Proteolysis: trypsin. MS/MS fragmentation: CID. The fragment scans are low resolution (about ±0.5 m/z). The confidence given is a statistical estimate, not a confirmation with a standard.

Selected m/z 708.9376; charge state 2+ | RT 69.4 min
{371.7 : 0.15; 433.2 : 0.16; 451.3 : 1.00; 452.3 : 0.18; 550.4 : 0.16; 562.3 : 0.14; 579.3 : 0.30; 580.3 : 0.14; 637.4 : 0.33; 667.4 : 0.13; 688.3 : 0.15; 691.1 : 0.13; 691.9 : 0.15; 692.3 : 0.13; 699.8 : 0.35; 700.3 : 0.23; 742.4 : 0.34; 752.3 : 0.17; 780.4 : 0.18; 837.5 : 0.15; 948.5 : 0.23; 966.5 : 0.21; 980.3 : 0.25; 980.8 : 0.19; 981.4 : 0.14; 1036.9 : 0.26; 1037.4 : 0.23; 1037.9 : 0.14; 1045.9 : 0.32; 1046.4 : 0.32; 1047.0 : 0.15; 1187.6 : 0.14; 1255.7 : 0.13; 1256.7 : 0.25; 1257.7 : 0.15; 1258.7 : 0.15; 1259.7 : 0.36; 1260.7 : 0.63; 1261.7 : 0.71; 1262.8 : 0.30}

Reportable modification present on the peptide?
Yes, the peptide is modified: a TMTpro tag on the N-terminus and a TMTpro tag on K8.

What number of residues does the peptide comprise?
It has 8 residues.

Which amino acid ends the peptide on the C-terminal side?
K (lysine).

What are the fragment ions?
451.3 = y1 +K(tmtpro) | 550.4 = y2 +V | 637.4 = y3 +S | 837.5 = y5 +SL | 433.2 = b2 +(tmtpro)-GA | 580.3 = b3 +F | 667.4 = b4 +S | 780.4 = b5 +L | 966.5 = b7 +SV | 562.3 = b3-H2O | 948.5 = b7-H2O | 699.8 = p-H2O++ | 452.3 = y1 iso1

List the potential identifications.
* (tmtpro)-GAFSLSVK(tmtpro) [0.99]

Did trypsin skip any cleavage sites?
There are none.

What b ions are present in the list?
b2, b3, b4, b5 and b7.